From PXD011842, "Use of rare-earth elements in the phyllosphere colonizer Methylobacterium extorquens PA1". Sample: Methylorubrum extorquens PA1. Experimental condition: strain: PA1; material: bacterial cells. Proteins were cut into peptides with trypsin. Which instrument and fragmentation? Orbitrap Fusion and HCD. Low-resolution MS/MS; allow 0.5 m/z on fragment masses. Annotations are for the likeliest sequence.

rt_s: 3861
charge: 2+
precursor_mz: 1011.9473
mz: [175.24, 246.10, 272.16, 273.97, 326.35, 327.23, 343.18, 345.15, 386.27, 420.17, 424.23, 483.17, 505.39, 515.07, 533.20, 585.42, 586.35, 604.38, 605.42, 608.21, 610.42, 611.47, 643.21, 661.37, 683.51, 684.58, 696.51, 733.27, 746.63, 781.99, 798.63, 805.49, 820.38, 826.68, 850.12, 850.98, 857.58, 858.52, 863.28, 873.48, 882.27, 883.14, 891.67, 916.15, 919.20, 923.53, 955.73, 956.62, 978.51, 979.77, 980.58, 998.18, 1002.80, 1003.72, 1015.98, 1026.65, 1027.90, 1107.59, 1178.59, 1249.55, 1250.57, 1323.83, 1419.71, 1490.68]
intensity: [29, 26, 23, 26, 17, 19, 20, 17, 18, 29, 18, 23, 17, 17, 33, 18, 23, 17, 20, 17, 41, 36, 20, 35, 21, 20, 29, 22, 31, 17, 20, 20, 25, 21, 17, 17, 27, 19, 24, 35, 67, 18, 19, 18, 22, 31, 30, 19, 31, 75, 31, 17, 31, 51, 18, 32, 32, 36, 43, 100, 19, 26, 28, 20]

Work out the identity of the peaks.
* 175.24 = y1 +R
* 246.10 = y2 +A
* 820.38 = y7
* 891.67 = y8 +A
* 978.51 = y9 +S
* 1107.59 = y10 +E
* 1178.59 = y11 +A
* 1249.55 = y12 +A
* 1419.71 = y14 +GI
* 1490.68 = y15 +A
* 882.27 = y17++ +C[+57.0215]L
* 420.17 = b4
* 533.20 = b5 +L
* 604.38 = b6 +A
* 661.37 = b7 +G
* 515.07 = b5-H2O
* 586.35 = b6-H2O
* 643.21 = b7-H2O
* 505.39 = a5
* 873.48 = y8-H2O or y17-H2O++
* 1002.80 = precursor-H2O++
* 1250.57 = y12 M+1

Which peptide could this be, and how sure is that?
SGDC[+57.0215]LAGIAAESAEENMAAR
Probability: 99%